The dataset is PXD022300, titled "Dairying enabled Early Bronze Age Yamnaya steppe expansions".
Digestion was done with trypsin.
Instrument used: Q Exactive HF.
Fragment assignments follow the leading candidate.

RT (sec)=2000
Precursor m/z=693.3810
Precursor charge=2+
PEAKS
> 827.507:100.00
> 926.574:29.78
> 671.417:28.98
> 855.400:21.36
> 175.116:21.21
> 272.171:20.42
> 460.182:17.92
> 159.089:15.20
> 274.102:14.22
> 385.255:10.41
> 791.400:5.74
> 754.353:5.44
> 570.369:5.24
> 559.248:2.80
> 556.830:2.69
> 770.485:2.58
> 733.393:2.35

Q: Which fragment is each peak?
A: y1 175.116; y3 385.255; y5 570.369; y6 671.417; y7 770.485; y8 827.507; y9 926.574; y10++ 556.830; b3 274.102; b4 460.182; b5 559.248; b9-H2O 855.400; imm(W) 159.089

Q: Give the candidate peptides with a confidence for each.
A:
  SGEWVGVTGKPIR	99%

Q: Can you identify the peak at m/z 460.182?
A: You are looking at b4 at m/z 460.182, which corresponds to the first 4 residues (SGEW), charge 1+.

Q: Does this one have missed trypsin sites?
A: No site was missed.

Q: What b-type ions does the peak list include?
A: b3, b4 and b5.

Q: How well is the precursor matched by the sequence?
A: The calculated m/z is 693.3804, so the error is +0.8 ppm.